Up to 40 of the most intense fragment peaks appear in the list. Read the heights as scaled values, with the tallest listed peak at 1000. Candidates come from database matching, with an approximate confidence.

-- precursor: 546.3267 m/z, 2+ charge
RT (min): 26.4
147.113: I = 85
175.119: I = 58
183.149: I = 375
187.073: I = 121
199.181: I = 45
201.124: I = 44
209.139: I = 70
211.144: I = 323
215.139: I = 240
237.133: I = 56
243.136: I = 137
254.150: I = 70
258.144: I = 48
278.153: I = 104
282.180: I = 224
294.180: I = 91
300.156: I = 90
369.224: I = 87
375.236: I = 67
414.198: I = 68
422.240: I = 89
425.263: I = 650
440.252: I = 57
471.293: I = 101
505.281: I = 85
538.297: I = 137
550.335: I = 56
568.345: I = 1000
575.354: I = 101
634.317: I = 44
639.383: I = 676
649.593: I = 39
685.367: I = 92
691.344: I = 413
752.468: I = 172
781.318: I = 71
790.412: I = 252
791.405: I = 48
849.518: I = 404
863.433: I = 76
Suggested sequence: IEPLAPPVQK (confident)
Cleavages seen: 6 of 9
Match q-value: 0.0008
Precursor neutral mass: 1090.639 Da
Identified fragments: 147.113 -> y1+; 183.149 -> internal-PL-CO; 211.144 -> internal-PL; 215.139 -> a2+; 243.136 -> b2+; 258.144 -> y2-NH3+; 282.180 -> internal-PLA; 294.180 -> internal-PPV; 422.240 -> internal-PPVQ; 425.263 -> y8++; 471.293 -> y4+; 568.345 -> y5+; 575.354 -> internal-PLAPPV; 639.383 -> y6+; 752.468 -> y7+; 849.518 -> y8+
Likely co-fragmented peptide: EGIVGEAGVMK, 2+, precursor 545.28. Ions: 187.073 -> b2+; 278.153 -> y2+; 300.156 -> b3+; 505.281 -> y5+; 691.344 -> y7+; 790.412 -> y8+

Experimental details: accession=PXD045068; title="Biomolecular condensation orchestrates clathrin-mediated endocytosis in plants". The sample originates from Arabidopsis thaliana. The study asks how the disordered TPLATE complex subunits AtEH1 and AtEH2 drive biomolecular condensation during clathrin-mediated endocytosis in plants. Proximity labelling with AtEH1 fused to TurboID in Arabidopsis cell suspension cultures identified proximal proteins, compared against a large set of TurboID experiments with unrelated baits. Sample details: strain: PSB-D; material: cell suspension culture. Enzyme used for proteolysis: trypsin. Note that the instrument was Q Exactive.